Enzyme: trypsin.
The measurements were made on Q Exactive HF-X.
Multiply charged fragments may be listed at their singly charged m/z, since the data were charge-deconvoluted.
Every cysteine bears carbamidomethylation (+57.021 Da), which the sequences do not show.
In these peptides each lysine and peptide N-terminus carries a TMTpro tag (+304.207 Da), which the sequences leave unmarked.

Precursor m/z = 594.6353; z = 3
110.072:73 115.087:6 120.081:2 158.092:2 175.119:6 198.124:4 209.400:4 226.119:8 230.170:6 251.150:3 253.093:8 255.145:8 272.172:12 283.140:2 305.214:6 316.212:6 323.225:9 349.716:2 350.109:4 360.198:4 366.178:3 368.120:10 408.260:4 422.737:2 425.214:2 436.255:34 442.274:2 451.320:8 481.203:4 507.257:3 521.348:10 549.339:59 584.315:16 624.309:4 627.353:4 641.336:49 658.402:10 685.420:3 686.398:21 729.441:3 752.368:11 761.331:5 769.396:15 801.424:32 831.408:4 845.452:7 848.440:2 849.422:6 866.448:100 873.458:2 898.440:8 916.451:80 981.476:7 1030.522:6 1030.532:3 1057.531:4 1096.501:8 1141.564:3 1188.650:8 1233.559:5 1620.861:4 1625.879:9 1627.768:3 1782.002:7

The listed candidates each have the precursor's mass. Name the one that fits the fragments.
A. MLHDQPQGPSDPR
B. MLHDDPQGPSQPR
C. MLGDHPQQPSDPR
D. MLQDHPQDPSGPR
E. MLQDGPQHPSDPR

Option B, MLHDDPQGPSQPR.

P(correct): 99%
Labelled peaks:
* 866.448 = y8
* 916.451 = b5
* 110.072 = imm(H)
* 549.339 = b2
* 641.336 = y6
* 436.255 = b1
* 801.424 = b4
* 686.398 = b3
* 584.315 = y5
* 769.396 = y7
* 272.172 = y2
* 752.368 = y7-NH3
* 368.120 = int(HDD)
* 521.348 = a2
* 658.402 = a3
* 226.119 = int(PQ)
* 255.145 = y2-NH3
* 1096.501 = y10
* 898.440 = b5-H2O
* 253.093 = int(HD)
* 981.476 = y9
* 175.119 = y1
* 305.214 = whole tag
* 849.422 = y8-NH3
* 1233.559 = y11
* 624.309 = y6-NH3
* 198.124 = int(PQ-CO)
* 408.260 = a1
* 481.203 = int(LHDD)
* 507.257 = b6²⁺
* 251.150 = int(LH)
* 366.178 = int(LHD)
* 1141.564 = b7
* 425.214 = y8-NH3²⁺
* 158.092 = y1-NH3
* 848.440 = y8-H2O
* 283.140 = int(PQG)